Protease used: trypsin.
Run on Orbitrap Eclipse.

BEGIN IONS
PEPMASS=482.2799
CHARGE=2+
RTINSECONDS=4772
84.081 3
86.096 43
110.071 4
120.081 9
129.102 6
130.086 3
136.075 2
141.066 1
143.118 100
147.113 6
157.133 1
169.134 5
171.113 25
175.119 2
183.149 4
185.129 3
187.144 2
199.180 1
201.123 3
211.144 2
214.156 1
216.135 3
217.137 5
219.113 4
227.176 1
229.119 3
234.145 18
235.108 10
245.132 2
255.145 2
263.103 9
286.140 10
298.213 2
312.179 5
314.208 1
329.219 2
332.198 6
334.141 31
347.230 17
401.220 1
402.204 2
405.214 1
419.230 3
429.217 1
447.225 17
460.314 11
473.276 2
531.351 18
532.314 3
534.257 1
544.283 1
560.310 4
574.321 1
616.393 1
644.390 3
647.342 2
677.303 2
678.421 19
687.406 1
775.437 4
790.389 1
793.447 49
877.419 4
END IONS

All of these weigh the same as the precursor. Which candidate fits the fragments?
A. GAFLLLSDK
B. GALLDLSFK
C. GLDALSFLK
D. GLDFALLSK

D.

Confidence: 0.99
What each peak is: 147.113 y1+, 234.145 y2+, 347.230 y3+, 460.314 y4+, 531.351 y5+, 678.421 y6+, 793.447 y7+, 171.113 b2+, 286.140 b3+, 129.102 y1-H2O+, 130.086 y1-NH3+, 216.135 y2-H2O+, 329.219 y3-H2O+, 775.437 y7-H2O+, 143.118 a2+, 473.276 parent-H2O++, 157.133 int(AL-CO), 185.129 int(AL), 199.180 int(LL-CO), 201.123 int(LS), 219.113 int(FA), 227.176 int(LL), 229.119 int(LD), 235.108 int(DF-CO), 263.103 int(DF), 298.213 int(ALL), 314.208 int(LLS), 332.198 int(FAL), 334.141 int(DFA), 447.225 int(LDFA), 84.081 immonium K-NH3, 86.096 immonium L/I, 120.081 immonium F